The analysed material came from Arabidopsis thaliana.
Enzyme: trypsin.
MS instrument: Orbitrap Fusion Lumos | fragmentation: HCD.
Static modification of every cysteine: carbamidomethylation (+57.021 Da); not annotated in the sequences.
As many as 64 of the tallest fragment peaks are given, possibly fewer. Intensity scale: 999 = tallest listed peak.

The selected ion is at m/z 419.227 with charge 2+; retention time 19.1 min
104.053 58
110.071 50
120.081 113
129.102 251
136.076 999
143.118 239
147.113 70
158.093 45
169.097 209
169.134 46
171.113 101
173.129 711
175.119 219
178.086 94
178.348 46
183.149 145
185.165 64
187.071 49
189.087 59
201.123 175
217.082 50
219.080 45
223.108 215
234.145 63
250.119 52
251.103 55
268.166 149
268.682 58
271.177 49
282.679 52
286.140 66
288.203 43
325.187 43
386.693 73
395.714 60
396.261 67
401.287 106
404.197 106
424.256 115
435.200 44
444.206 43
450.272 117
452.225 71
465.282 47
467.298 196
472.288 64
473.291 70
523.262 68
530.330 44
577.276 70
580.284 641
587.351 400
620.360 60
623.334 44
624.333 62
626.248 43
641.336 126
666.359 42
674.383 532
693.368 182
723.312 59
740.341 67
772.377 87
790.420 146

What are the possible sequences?
YSGEILR (firm, 99%)

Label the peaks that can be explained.
136.076 (Y immonium) | 158.093 (y1-NH3) | 175.119 (y1) | 223.108 (a2) | 251.103 (b2) | 271.177 (y2-NH3) | 288.203 (y2) | 401.287 (y3) | 530.330 (y4) | 587.351 (y5) | 674.383 (y6)
Probably mixed in: AKPAVPLGANYR [z=3] - 452.225 (y3) | 467.298 (b5) | 523.262 (y4) | 580.284 (y5) | 693.368 (y6) | 790.420 (y7)